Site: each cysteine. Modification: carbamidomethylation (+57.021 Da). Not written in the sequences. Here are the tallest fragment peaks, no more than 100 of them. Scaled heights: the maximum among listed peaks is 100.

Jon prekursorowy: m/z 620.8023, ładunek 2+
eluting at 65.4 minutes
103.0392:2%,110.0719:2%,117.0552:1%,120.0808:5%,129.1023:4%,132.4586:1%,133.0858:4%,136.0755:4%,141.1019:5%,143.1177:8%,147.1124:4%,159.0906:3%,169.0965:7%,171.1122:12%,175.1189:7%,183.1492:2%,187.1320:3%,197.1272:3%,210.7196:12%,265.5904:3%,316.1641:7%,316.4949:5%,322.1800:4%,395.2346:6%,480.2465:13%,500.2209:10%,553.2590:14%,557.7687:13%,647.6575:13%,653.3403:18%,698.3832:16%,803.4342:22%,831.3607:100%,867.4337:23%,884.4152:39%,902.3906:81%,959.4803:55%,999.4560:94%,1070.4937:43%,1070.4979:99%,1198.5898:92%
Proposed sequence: GIAPAFMCAFR (confident, 99%)
Modifications: only the fixed ones
Chemical formula: C56H85N15O13S2
Calculated mass: 1239.5893 Da
Precursor error: +0.6 ppm
Intensity explained: 46%
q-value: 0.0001
Residues the ladder does not order: G1-I2, F6-M7, C8-F10
Fragment matches: 120.0808 imm(F), 141.1019 int AP-CO, 143.1177 a2, 169.0965 int AP, 171.1122 b2, 175.1189 y1, 316.1641 int PAF, 500.2209 y8 2+, 553.2590 y4, 831.3607 y6, 902.3906 y7, 999.4560 y8, 1070.4937 y9

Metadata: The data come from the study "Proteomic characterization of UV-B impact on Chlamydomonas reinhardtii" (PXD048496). Derived from Chlamydomonas reinhardtii. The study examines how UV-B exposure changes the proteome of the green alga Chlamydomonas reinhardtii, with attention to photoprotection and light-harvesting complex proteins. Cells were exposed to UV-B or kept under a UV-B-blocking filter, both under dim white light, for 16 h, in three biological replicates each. The sample: material: cells, membrane-enriched pellet; treatment: control (UV-B blocked); time: 16 h; medium: High Salt Medium. The proteins were cleaved with trypsin. Spectra were acquired on Q Exactive HF.